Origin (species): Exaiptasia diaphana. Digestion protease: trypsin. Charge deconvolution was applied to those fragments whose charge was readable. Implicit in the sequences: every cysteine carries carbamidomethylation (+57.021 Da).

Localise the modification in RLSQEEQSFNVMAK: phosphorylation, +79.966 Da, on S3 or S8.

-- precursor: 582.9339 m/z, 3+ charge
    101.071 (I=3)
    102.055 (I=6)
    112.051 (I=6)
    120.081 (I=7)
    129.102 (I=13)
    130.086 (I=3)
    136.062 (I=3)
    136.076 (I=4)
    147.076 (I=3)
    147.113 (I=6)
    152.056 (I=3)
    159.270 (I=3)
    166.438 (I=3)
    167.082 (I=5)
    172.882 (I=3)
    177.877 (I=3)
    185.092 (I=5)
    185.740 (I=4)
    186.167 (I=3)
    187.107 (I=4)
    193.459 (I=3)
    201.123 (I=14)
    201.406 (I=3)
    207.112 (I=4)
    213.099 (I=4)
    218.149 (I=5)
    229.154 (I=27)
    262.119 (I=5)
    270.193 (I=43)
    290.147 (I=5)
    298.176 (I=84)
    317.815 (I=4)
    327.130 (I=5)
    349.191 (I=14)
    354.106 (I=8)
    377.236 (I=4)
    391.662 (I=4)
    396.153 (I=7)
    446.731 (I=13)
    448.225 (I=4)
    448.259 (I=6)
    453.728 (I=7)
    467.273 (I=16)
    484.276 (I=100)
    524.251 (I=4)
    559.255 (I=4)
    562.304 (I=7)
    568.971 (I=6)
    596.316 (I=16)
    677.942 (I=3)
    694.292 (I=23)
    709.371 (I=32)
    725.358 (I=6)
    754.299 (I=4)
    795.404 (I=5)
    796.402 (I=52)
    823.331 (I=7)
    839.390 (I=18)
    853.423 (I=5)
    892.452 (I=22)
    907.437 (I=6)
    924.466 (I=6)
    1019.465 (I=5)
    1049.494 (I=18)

When tested against b5 at 694.292, y7 at 796.402 and b6 at 823.331, the placement at S3 holds and the placement at S8 does not. So it is S3: RLS[+79.9663]QEEQSFNVMAK.

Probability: 99%
Annotated peaks: y7 at 796.402; b2 at 270.193; y6 at 709.371; b5 at 694.292; b5-H3PO4 at 596.316; b4-H3PO4 at 467.273; y2-NH3 at 201.123; y3 at 349.191; y1-H2O at 129.102; y8-H2O(2+) at 453.728; y5 at 562.304; imm(F) at 120.081; b6 at 823.331; imm(E) at 102.055; y8 at 924.466; y4 at 448.259; y1 at 147.113; y8-NH3 at 907.437; b6-H3PO4 at 725.358; y2 at 218.149; b7-H3PO4 at 853.423; y1-NH3 at 130.086; imm(Q) at 101.071